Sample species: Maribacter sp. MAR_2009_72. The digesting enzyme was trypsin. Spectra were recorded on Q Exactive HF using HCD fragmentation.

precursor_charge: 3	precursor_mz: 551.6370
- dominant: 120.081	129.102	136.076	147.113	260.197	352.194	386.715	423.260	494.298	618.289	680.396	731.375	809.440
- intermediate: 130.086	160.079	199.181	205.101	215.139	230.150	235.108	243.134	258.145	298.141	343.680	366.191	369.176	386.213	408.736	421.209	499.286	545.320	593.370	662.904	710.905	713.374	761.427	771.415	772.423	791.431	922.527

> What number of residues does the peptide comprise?
Residues: 14.

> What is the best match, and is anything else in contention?
MTKEQLLESVAYLK
Conf.: 0.99

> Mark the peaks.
{"y_1 +K": 147.113, "y_2 +L": 260.197, "y_3 +Y": 423.260, "y_4 +A": 494.298, "y_5 +V": 593.370, "y_6 +S": 680.396, "y_7 +E": 809.440, "y_8 +L": 922.527, "y_12²⁺": 710.905, "y_13²⁺ +T": 761.427, "b_5": 618.289, "b_6 +L": 731.375, "b_6²⁺": 366.191, "y_1-H2O": 129.102, "y_1-NH3": 130.086, "y_7-H2O": 791.431, "a_2": 205.101, "LE-CO internal": 215.139, "TK internal": 230.150, "AY internal": 235.108, "LE internal": 243.134, "KE internal": 258.145, "SVAY internal": 421.209, "KEQL internal": 499.286, "imm(Y)": 136.076}

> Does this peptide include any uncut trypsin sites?
Yes, 1; the enzyme did not cut after K3.

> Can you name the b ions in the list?
b5 and b6.